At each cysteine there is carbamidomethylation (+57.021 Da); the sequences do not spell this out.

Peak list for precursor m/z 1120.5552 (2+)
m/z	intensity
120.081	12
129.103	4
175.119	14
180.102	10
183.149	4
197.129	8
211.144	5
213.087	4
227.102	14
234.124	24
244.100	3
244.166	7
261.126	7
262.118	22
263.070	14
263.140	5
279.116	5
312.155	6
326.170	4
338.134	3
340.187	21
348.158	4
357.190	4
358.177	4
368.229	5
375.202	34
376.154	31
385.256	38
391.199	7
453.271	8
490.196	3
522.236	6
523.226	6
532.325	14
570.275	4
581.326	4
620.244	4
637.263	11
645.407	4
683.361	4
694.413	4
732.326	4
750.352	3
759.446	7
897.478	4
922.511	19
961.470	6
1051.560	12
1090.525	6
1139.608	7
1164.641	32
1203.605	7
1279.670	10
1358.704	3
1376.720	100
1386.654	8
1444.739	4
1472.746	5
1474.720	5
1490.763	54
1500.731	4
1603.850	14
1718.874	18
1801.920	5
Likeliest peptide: NFLM[+15.9949]DINPDLEYNLFPLR
Certainty: 99%
Modifications: oxidation on M4
Chemical formula: C103H154N24O30S
Calculated mass: 2239.0983 Da
Precursor error: -1.1 ppm
Intensity explained: 77%
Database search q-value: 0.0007
Neutral mass: 2239.096 Da
Order taken from the database: N1-F2, P16-L17
Marked peaks: 120.08 imm(F) | 175.12 y1 | 183.15 int PL-28 | 211.14 int PL | 213.09 int PD | 234.12 a2 | 261.13 int LM[+15.9949] | 262.12 b2 | 263.07 int M[+15.9949]D | 326.17 int PDL | 357.19 b3-18 | 358.18 b3-17 | 368.23 y3-17 | 375.20 b3 | 376.15 int LM[+15.9949]D | 385.26 y3 | 391.20 int YNL | 490.20 int M[+15.9949]DIN | 522.24 b4 | 523.23 int FLM[+15.9949]D | 532.33 y4 | 620.24 b5-17 | 637.26 b5 | 645.41 y5 | 750.35 b6 | 759.45 y6 | 922.51 y7 | 1051.56 y8 | 1164.64 y9 | 1279.67 y10 | 1358.70 y11-18 | 1376.72 y11 | 1472.75 y12-18 | 1490.76 y12 | 1603.85 y13 | 1718.87 y14 | 1801.92 y15-64

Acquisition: The study's record names Spodoptera frugiperda and Trichoplusia ni. Sample conditions: strain: Sf21; material: cells; extract: tryptic peptides, high pH reversed-phase prefractionated; method: MaxQuant Andromeda peak list, HCD FTMS. Digestion enzyme: trypsin. These are deconvoluted peaks, so an ion of higher charge, the precursor included, can appear at its 1+ m/z.